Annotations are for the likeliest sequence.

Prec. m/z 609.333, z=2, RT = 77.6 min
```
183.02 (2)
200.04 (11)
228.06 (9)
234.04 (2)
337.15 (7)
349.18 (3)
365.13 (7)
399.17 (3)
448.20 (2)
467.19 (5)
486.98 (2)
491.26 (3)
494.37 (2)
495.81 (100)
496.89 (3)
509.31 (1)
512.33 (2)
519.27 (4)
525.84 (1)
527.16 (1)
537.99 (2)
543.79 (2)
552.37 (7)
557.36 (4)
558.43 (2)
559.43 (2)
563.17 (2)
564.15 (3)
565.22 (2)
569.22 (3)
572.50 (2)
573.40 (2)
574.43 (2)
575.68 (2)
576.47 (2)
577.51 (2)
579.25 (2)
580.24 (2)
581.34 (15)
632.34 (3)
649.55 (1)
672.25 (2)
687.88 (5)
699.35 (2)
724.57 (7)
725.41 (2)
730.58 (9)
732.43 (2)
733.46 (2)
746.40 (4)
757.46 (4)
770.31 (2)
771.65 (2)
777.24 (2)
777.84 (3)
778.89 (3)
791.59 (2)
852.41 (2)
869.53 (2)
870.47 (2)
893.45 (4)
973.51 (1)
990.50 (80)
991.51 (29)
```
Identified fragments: y2 (234.04) | y3 (349.18) | y4 (448.20) | y5 (519.27) | y6 (632.34) | y7 (746.40) | y8 (893.45) | y9 (990.50) | y9²⁺ (495.81) | y10²⁺ (552.37) | b2 (228.06) | b5-NH3 (569.22) | a2 (200.04) | y9 iso1 (991.51)
Best candidate: NLPFNLAVDSK
ID confidence: firm, 99%
PTMs: none; Theoretical neutral mass: 1216.6452 Da; Matched intensity: 65%; Cleavages seen: 9 of 10; Species: Mesomycoplasma hyopneumoniae

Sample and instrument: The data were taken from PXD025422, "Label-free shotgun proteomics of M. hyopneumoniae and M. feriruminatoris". Species listed for the study: Mesomycoplasma hyopneumoniae 232 and Mycoplasma feriruminatoris. Sample details: strain: 232; material: cells; medium: Hayflick medium without glucose with 0.5% sodium pyruvate; time: 48 h growth. Cleavage enzyme: trypsin. The measurements used LTQ Orbitrap Velos as the mass spectrometer and CID for fragmentation. Expect fragment mass errors of up to 0.5 m/z.